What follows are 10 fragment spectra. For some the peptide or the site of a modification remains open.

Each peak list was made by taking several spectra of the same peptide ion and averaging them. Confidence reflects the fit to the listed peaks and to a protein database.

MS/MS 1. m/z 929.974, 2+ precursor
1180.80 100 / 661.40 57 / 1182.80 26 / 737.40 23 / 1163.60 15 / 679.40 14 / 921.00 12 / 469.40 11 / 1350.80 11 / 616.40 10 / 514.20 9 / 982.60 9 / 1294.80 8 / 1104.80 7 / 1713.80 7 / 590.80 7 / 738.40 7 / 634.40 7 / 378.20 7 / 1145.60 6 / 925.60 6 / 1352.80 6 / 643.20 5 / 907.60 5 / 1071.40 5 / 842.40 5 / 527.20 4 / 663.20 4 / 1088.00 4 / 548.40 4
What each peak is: 527.20 y4 | 737.40 y6 +PL | 925.60 y8 +ST | 982.60 y9 +G | 1180.80 y11 +PT | 590.80 y11++ | 1350.80 y13 +GL | 679.40 b6 | 907.60 y8-H2O | 1163.60 y11-NH3 | 378.20 b3-H2O | 548.40 b5-H2O | 661.40 b6-H2O | 1104.80 b11-H2O | 921.00 precursor-H2O++ | 738.40 y6 isotope
Proposed peptide: FFTLGLPTGSTPLGC(+57.02)YK (good, 90%)
Chemical formula: C87H131N19O24S; Theoretical neutral mass: 1857.9335 Da; Matched intensity: 72%; Bonds covered: 6 of 16

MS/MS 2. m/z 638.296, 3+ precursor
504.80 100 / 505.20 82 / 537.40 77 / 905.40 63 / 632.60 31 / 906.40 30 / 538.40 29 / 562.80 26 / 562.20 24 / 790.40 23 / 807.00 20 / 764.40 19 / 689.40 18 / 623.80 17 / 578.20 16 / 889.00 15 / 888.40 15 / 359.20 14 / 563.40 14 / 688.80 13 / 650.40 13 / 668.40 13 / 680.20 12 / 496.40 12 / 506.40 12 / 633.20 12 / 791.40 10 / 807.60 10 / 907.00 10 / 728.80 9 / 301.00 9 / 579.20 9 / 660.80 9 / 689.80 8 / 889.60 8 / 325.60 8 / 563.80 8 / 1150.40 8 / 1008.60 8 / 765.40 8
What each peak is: 537.40 y4 | 650.40 y5 +I | 764.40 y6 +N | 1008.60 y8 +PF | 504.80 y8++ | 562.20 y9++ +D | 668.40 y11++ +PD | 807.00 y13++ +YN | 888.40 y14++ +Y | 301.00 b2 +HY | 578.20 b4 +YN | 790.40 b6 +PD | 905.40 b7 +D | 688.80 b11++ | 538.40 y4 isotope | 765.40 y6 isotope | 791.40 b6 isotope | 906.40 b7 isotope
Proposed peptide: HYYNPDDPFNIPQHR (firm, 99%)
Chemical formula: C87H117N25O25; Theoretical neutral mass: 1911.8652 Da; Matched intensity: 58%; Bonds covered: 8 of 14

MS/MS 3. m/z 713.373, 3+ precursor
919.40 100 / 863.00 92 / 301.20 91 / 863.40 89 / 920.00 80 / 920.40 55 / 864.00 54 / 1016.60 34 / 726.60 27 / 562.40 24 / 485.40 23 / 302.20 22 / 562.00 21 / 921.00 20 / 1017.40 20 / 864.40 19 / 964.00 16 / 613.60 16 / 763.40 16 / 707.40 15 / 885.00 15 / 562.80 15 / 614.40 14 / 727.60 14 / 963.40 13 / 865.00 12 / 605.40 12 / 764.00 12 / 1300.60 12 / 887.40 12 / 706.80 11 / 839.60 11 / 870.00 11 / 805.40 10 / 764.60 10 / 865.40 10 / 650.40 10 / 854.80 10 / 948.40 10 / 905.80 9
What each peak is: 301.20 y3 +GPK | 485.40 y5 +AL | 613.60 y6 +Q | 726.60 y7 +I | 839.60 y8 +L | 562.00 y11++ +PDA | 963.40 y18++ | 887.40 b8 | 1016.60 b9 +E | 650.40 b12++ +PDA | 763.40 b14++ +LI | 863.00 b16++ +QA | 919.40 b17++ +L | 948.40 b18++ +G | 727.60 y7 isotope | 1017.40 b9 isotope
Proposed peptide: LVMVEEDAEPDALIQALGPK (good, 90%)
Chemical formula: C94H156N22O32S; Theoretical neutral mass: 2137.0977 Da; Matched intensity: 48%; Bonds covered: 10 of 19

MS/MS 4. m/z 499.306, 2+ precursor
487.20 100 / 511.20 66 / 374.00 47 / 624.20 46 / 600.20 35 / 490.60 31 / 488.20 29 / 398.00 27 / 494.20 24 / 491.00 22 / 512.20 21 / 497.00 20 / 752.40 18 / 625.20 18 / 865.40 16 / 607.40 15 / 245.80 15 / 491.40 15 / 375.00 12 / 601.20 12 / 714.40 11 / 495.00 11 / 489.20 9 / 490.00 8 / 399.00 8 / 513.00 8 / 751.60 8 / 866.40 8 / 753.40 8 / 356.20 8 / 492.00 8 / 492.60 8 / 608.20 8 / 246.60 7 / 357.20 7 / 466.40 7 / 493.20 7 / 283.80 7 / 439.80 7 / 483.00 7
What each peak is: 245.80 y2 +LN | 374.00 y3 +Q | 487.20 y4 +L | 600.20 y5 +I | 714.40 y6 +N | 398.00 b4 | 511.20 b5 +I | 624.20 b6 +L | 752.40 b7 +Q | 865.40 b8 +L | 356.20 y3-H2O | 494.20 b5-NH3 | 375.00 y3 isotope | 399.00 b4 isotope | 488.20 y4 isotope | 512.20 b5 isotope | 601.20 y5 isotope | 625.20 b6 isotope | 753.40 b7 isotope | 866.40 b8 isotope
Proposed peptide: GILNILQLN (firm, 99%)
Chemical formula: C45H80N12O13; Theoretical neutral mass: 996.5968 Da; Matched intensity: 70%; Bonds covered: 6 of 8

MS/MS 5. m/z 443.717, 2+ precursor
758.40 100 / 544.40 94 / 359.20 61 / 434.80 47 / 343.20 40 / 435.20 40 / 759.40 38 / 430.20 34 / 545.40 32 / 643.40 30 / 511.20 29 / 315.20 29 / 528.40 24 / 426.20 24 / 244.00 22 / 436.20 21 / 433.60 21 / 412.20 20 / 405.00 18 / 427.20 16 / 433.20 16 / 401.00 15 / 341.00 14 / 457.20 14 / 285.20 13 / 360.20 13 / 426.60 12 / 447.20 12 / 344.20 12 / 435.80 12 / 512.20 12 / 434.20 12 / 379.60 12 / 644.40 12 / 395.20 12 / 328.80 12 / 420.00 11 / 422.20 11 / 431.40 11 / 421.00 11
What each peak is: 359.20 y3 +PDK | 430.20 y4 +A | 544.40 y5 +N | 643.40 y6 +V | 758.40 y7 +D | 244.00 b3 +GAD | 343.20 b4 +V | 457.20 b5 +N | 528.40 b6 +A | 412.20 y4-H2O | 511.20 b6-NH3 | 315.20 a4 | 434.80 precursor-H2O++ | 360.20 y3 isotope | 431.40 y4 isotope | 512.20 b6-NH3 isotope | 545.40 y5 isotope | 644.40 y6 isotope | 759.40 y7 isotope
Proposed peptide: GADVNAPDK (firm, 99%)
Chemical formula: C36H59N11O15; Theoretical neutral mass: 885.4192 Da; Matched intensity: 67%; Bonds covered: 5 of 8

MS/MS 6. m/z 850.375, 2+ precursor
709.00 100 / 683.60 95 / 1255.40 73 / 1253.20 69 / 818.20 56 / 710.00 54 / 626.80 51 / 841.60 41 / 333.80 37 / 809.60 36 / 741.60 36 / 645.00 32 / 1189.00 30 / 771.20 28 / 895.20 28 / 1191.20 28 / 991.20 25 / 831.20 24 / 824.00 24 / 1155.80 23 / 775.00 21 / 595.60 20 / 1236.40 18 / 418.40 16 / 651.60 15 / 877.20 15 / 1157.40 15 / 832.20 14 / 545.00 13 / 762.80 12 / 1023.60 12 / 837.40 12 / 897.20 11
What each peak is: 709.00 y5 | 824.00 y6 +D | 895.20 y7 +A | 1253.20 y10 +PNF | 626.80 y10++ | 683.60 y11++ +L | 741.60 y12++ +D | 333.80 b3 +FAD | 991.20 b9 | 877.20 y7-H2O | 710.00 y5 isotope
Proposed peptide: FADLPNFADYM(+15.99)HDK (good, 90%)
Chemical formula: C77H106N18O24S; Theoretical neutral mass: 1698.7348 Da; Matched intensity: 49%; Bonds covered: 6 of 13

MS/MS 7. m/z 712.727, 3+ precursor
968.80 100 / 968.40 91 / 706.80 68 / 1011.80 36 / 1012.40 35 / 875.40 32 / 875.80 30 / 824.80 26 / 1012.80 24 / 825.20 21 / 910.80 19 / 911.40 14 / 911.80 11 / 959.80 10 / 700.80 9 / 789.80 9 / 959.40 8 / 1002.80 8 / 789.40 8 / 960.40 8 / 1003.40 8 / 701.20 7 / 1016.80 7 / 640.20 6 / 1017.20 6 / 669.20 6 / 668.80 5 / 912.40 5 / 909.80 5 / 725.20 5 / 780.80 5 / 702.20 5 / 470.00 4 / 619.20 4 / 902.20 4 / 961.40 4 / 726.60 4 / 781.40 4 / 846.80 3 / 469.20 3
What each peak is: 668.80 y12++ | 789.80 y14++ +QI | 824.80 y15++ +A | 875.40 y16++ +T | 910.80 y17++ +A | 968.80 y18++ +D | 1011.80 y19++ +S | 959.80 y18-H2O++ | 706.80 precursor-H2O+++
Proposed peptide: ISDATAQIVEVLTHLVANNK (good, 90%)
Chemical formula: C93H158N26O31; Theoretical neutral mass: 2135.1586 Da; Matched intensity: 46%; Bonds covered: 7 of 19

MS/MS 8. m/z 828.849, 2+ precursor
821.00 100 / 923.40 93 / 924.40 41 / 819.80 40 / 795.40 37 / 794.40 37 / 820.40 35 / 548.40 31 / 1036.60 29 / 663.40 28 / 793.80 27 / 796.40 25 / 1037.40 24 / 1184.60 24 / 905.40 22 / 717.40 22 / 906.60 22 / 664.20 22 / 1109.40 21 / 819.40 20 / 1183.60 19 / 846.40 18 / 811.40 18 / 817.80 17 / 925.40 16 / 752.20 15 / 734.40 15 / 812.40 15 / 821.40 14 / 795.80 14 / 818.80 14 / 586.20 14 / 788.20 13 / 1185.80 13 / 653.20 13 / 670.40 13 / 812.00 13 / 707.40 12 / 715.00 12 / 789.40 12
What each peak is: 548.40 y5 | 663.40 y6 +D | 794.40 y7 +M | 923.40 y8 +E | 1036.60 y9 +I | 1183.60 y10 +M(+15.99) | 715.00 y12++ +NM | 734.40 b6 | 1109.40 b9 +EMD | 717.40 b6-NH3 | 846.40 b7-NH3 | 819.80 precursor-H2O++ | 924.40 y8 isotope | 1037.40 y9 isotope
Proposed peptide: LDNMM(+15.99)IEMDGTENK (good, 90%) or LDNM(+15.99)MIEMDGTENK (speculative, 10%)
The site of the modification is ambiguous.
Chemical formula: C65H109N17O27S3; Theoretical neutral mass: 1655.6841 Da; Matched intensity: 43%; Bonds covered: 7 of 13

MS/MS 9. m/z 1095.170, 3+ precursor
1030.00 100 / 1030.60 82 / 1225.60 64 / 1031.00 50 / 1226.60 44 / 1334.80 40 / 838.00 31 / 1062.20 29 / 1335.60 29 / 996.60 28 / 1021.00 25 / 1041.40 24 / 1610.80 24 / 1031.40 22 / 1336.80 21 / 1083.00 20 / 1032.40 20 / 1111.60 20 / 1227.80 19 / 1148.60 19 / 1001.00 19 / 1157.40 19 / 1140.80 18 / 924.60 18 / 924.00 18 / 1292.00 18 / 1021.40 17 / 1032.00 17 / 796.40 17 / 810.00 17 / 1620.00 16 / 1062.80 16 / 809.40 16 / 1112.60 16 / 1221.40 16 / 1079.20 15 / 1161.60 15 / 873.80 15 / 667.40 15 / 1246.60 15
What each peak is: 1334.80 y11 | 809.40 y14++ +PDA | 838.00 y15++ +G | 924.00 y17++ +TA | 1030.00 y19++ +PD | 1111.60 y20++ +Y | 1021.00 y19-H2O++ | 796.40 b14-H2O++ | 1225.60 b10 or y22++
Proposed peptide: KSDLFQDDLYPDTAGPDAPLEAEEWFEGK (good, 90%)
Chemical formula: C148H211N33O52; Theoretical neutral mass: 3282.4881 Da; Matched intensity: 32%; Bonds covered: 6 of 28

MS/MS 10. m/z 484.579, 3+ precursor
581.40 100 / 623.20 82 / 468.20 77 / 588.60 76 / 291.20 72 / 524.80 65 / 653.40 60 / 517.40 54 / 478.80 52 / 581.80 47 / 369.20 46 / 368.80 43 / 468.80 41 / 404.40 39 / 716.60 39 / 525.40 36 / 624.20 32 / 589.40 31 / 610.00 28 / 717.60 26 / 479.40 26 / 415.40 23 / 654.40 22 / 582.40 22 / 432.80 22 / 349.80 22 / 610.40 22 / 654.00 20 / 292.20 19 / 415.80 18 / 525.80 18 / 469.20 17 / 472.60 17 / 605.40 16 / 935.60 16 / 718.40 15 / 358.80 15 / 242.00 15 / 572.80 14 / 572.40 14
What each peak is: 291.20 y3 +GSK | 404.40 y4 +L | 517.40 y5 +L | 588.60 y6 +A | 716.60 y7 +Q | 358.80 y7++ | 415.40 y8++ +L | 623.20 b6 | 368.80 b7++ +L | 432.80 b8++ +Q | 935.60 b9 +A | 468.20 b9++ | 581.40 b11++ +LL | 610.00 b12++ +G | 653.40 b13++ +S | 349.80 y7-H2O++ | 605.40 b6-H2O | 572.40 b11-H2O++ | 478.80 precursor-H2O+++ | 589.40 y6 isotope | 624.20 b6 isotope
Proposed peptide: MSADAM(+15.99)LQALLGSK (fair, 65%) or M(+15.99)SADAMLQALLGSK (speculative, 30%)
The site of the modification is ambiguous.

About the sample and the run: The sample derives from Danio rerio. Fragmentation mode: CID. Fragment tolerance: 0.5 m/z.